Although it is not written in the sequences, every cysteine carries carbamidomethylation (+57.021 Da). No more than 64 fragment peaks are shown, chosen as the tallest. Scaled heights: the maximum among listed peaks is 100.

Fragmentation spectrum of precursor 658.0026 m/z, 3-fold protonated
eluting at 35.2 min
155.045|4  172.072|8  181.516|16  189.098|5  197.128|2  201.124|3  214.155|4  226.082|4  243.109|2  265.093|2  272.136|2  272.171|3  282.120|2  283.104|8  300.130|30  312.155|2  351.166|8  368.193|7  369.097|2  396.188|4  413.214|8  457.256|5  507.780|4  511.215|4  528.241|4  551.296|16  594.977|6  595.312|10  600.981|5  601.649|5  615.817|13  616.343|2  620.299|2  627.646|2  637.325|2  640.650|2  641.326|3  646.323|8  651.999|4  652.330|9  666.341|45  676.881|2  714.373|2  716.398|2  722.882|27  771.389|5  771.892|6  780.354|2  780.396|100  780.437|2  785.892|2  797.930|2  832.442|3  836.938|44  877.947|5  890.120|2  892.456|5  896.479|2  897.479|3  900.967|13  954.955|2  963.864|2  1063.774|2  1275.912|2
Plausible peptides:
* GNQIDITESTGPMTVRPR (99%)
Mods: none
Share of listed intensity explained: 76%
Backbone bonds with an ion: 10 of 17
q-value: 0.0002
From protein: Uncharacterized protein (CHLRE_09g395769v5, A0A2K3DEL0)
Measured neutral mass: 1970.986 Da
Ions assigned: y14++ (780.396) | y12++ (666.341) | y15++ (836.938) | b3+ (300.130) | y13++ (722.882) | y10++ (551.296) | y16++ (900.967) | y11++ (615.817) | precursor-NH3+++ (652.330) | b3-NH3+ (283.104) | b2+ (172.072) | b4+ (413.214) | y14-H2O++ 13C (771.892) | y16+++ (600.981) | y8++ (457.256) | y14-H2O++ (771.389) | y16-NH3++ (892.456) | b5+ (528.241) | b4-NH3+ (396.188) | b2-NH3+ (155.045) | b5-NH3+ (511.215) | precursor-H2O+++ (651.999) | y9++ (507.780) | internal TV (201.124) | y2+ (272.171) | b6+ (641.326) | b3-H2O+ (282.120) | internal NQ (243.109) | y8-NH3+ (896.479) | a3+ (272.136) | y13-NH3++ (714.373)

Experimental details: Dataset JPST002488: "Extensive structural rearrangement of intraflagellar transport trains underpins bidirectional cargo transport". The sample analysed here came from Chlamydomonas reinhardtii. Sample details: strain: CC-4422 (dhc1b-3, mt+); genotype: dhc1b-3 temperature-sensitive dynein-2 heavy chain mutant; material: cilia; treatment: 34 °C for 10 hours, in situ DSSO cross-linking; medium: Tris-acetate-phosphate (TAP); extract: DSSO cross-linked peptides, size exclusion chromatography fraction; fraction: SEC C4. For digestion, trypsin was used. Acquisition was done on Orbitrap Eclipse.